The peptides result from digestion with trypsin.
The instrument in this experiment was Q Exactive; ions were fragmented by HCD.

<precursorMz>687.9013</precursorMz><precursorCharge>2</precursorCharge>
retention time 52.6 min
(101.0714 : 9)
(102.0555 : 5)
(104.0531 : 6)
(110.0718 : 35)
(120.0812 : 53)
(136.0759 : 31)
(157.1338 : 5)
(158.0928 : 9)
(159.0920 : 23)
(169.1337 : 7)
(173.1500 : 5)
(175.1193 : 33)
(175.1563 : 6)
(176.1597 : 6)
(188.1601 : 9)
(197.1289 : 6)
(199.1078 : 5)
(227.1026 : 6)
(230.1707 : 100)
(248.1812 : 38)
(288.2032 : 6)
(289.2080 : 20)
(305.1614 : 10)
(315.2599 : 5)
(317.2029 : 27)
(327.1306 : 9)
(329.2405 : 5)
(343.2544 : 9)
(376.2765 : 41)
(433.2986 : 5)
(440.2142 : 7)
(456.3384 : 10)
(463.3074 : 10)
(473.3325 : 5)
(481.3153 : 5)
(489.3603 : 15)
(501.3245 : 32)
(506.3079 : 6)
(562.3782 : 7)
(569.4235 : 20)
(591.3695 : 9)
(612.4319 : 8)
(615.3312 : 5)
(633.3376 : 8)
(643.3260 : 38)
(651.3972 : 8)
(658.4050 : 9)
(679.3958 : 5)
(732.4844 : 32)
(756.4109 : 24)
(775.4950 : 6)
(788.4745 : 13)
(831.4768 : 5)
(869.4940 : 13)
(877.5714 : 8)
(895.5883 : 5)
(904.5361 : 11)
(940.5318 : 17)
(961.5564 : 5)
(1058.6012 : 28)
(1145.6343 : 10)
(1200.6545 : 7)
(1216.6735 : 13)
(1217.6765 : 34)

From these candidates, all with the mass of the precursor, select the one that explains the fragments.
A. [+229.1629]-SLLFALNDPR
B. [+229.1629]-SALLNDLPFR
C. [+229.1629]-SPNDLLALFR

C, namely [+229.1629]-SPNDLLALFR. b and y ions with a match: 3 for A, 4 for B and 10 for C.

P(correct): 0.99
Ion assignments: imm(F) 120.0812, y1-NH3 158.0928, y1 175.1193, tag ion 230.1707, a1 289.2080, y2-NH3 305.1614, b1 317.2029, PND internal 327.1306, PNDL internal 440.2142, y4 506.3079, a4 615.3312, b4 643.3260, p-NH3++ 679.3958, y6 732.4844, b5 756.4109, b6 869.4940, b7 940.5318, y8 961.5564, y9 1058.6012